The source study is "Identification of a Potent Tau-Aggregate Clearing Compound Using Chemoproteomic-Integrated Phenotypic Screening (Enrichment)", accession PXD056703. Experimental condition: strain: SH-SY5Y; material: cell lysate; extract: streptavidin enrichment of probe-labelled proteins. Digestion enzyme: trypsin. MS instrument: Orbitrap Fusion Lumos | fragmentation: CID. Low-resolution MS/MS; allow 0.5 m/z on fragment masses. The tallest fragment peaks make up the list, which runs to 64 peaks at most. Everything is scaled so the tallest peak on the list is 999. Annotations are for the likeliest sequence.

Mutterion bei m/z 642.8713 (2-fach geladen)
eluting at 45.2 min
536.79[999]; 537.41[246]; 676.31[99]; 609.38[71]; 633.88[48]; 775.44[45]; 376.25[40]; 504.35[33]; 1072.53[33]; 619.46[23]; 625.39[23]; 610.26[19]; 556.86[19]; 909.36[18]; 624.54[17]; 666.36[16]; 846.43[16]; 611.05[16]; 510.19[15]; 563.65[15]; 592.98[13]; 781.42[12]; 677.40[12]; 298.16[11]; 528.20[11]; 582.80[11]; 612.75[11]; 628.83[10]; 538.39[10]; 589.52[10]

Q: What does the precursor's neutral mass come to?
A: Evaluating 2 × (m/z − 1.00728) gives 1283.728 Da.

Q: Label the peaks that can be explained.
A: 376.25 -> y1 | 504.35 -> y2 | 619.46 -> y3 | 676.31 -> y4 | 775.44 -> y5 | 1072.53 -> y8 | 536.79 -> y8++ | 609.38 -> b6 | 666.36 -> b7 | 781.42 -> b8 | 633.88 -> prec-H2O++ | 610.26 -> b6 isotope | 677.40 -> y4 isotope

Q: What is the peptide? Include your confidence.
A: LVPEAVGDQK(tmt)
Posterior probability: 99%

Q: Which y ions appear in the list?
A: y1, y2, y3, y4, y5 and y8.

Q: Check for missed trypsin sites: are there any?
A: None.